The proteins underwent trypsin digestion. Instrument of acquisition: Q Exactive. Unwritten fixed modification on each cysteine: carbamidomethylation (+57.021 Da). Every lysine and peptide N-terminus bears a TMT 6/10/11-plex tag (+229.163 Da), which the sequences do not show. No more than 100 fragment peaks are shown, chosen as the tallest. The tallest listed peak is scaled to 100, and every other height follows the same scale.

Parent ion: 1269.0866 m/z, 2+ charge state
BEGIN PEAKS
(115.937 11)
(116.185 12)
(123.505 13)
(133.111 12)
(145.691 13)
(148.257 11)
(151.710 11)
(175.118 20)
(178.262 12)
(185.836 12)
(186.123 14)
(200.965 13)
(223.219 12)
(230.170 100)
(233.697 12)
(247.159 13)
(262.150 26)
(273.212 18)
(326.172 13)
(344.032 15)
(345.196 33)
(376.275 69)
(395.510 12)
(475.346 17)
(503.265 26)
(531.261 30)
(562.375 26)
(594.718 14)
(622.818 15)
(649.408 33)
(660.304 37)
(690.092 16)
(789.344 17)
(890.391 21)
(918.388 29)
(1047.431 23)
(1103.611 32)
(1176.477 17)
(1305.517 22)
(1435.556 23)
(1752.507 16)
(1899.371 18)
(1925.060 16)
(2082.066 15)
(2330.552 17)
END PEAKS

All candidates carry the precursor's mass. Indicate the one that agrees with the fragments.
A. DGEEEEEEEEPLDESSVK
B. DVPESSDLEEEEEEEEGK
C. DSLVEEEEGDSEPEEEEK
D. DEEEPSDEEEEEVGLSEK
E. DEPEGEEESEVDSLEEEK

A.

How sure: 99%
Ions assigned:
  376.275 y1 +K
  475.346 y2 +V
  562.375 y3 +S
  649.408 y4 +S
  1103.611 y8
  345.196 b1 +D
  531.261 b3 +GE
  660.304 b4 +E
  789.344 b5 +E
  918.388 b6 +E
  1047.431 b7 +E
  1176.477 b8 +E
  1305.517 b9 +E
  503.265 a3
  890.391 a6
  326.172 PLD internal
  230.170 intact tag